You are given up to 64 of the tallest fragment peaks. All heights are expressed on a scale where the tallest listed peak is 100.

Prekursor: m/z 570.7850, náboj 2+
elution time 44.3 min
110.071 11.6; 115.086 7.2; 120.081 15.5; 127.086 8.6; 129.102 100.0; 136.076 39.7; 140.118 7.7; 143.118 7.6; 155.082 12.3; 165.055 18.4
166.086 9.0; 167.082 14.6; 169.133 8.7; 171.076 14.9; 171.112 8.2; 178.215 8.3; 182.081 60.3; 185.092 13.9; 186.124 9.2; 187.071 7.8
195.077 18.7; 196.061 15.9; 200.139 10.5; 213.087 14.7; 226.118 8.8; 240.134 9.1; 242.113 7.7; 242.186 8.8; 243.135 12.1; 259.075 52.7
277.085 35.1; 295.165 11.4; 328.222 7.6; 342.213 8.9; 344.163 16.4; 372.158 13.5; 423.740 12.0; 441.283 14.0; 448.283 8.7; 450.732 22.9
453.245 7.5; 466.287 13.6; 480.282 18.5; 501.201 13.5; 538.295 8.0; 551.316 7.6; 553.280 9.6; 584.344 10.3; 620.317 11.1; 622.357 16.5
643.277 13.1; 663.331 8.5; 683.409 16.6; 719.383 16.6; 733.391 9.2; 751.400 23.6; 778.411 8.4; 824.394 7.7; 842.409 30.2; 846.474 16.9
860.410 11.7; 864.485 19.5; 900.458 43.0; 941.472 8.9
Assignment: EM(+15.99)IEAAKAVY (0.99)
Formula: C50H81N11O17S; Calculated mass: 1139.5533 Da; Mass error: +1.9 ppm; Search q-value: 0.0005; Neutral mass: 1139.555 Da
What each peak is: y1 182.081, y4 480.282, y5 551.316, y6 622.357, y7 751.400, y8 864.485, b2 277.085, y7-H2O 733.391, y8-H2O 846.474, y8-H2O++ 423.740, b2-CH4SO 213.087, b2-H2O 259.075, b3-H2O 372.158, b4-H2O 501.201, b6-H2O 643.277, b8-H2O 842.409, b9-H2O 941.472, internal-AAKA 342.213, immonium Y 136.076

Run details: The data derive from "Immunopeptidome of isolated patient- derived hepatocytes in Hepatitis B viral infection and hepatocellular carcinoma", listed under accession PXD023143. The sample analysed here came from Homo sapiens. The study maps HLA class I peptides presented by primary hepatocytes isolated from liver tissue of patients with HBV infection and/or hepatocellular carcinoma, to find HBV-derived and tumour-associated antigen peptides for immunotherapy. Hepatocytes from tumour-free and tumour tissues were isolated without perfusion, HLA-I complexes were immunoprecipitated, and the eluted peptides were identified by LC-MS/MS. Experimental condition: extract: HLA-I bound peptides (immunoprecipitation). The peptides were not produced by a protease digestion step. Spectra were acquired by HCD fragmentation; the instrument was Orbitrap Fusion Lumos.